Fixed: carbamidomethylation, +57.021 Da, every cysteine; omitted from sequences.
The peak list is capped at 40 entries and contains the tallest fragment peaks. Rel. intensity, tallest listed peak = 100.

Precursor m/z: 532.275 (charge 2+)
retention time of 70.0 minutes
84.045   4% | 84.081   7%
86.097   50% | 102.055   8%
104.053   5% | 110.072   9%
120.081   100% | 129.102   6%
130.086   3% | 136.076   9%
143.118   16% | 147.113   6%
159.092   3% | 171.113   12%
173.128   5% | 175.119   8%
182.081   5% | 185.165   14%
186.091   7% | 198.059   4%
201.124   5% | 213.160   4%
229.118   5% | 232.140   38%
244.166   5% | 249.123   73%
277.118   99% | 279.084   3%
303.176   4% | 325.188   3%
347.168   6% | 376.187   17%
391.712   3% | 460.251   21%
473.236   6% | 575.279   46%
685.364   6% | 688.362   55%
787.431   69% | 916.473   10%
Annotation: 175.119 = y1 +R | 232.140 = y2 +G | 347.168 = y3 +D | 460.251 = y4 +L | 575.279 = y5 +D | 688.362 = y6 +I | 787.431 = y7 +V | 916.473 = y8 +E | 277.118 = b2 +FE | 376.187 = b3 +V | 249.123 = a2 | 185.165 = int. VI-CO | 201.124 = int. EV-CO | 213.160 = int. VI | 229.118 = int. EV | 84.045 = immonium E-H2O | 86.097 = immonium L/I | 102.055 = immonium E | 120.081 = immonium F
Possible peptides:
  FEVIDLDGR	very strong
Calculated mass: 1062.5346 Da | Intensity explained: 83% | Neutral mass: 1062.535 Da

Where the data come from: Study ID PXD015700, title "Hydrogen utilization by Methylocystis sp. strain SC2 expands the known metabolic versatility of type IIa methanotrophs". Origin (species): Methylocystis hydrogenophila. The sample: strain: SC2; material: cells. Proteolysis: trypsin. Instrument used: Q Exactive.